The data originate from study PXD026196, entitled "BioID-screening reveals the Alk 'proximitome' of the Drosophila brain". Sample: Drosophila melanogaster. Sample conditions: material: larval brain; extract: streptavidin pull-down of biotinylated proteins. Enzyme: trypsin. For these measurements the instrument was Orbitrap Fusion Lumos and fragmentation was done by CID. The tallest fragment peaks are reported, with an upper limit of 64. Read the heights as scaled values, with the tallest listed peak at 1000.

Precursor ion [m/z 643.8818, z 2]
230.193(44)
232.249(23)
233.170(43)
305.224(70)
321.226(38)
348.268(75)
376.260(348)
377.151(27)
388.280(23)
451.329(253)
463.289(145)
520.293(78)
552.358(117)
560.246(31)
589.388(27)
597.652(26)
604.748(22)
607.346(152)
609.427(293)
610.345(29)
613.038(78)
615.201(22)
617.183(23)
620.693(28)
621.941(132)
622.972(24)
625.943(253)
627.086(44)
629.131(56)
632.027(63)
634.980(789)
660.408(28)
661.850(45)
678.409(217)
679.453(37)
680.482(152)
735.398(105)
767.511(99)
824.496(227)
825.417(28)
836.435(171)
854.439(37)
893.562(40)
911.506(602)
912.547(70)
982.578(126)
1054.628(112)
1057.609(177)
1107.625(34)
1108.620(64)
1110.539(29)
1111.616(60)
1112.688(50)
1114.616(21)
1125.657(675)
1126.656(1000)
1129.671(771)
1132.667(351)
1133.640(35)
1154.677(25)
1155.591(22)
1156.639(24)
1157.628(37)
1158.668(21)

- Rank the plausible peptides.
  [TMTpro]-ASGSAGTK[TMTpro] (99%)

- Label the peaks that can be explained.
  {"y1 +K[TMTpro]": 451.329, "y2 +T": 552.358, "y6": 824.496, "y7 +S": 911.506, "b1 +[TMTpro]-A": 376.260, "b2 +S": 463.289, "b3 +G": 520.293, "b4 +S": 607.346, "b6 +AG": 735.398, "b7 +T": 836.435, "a1": 348.268}

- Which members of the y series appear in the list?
  y1, y2, y6 and y7.

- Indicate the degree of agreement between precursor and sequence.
  The calculated m/z comes out at 643.8816, for an error of +0.3 ppm.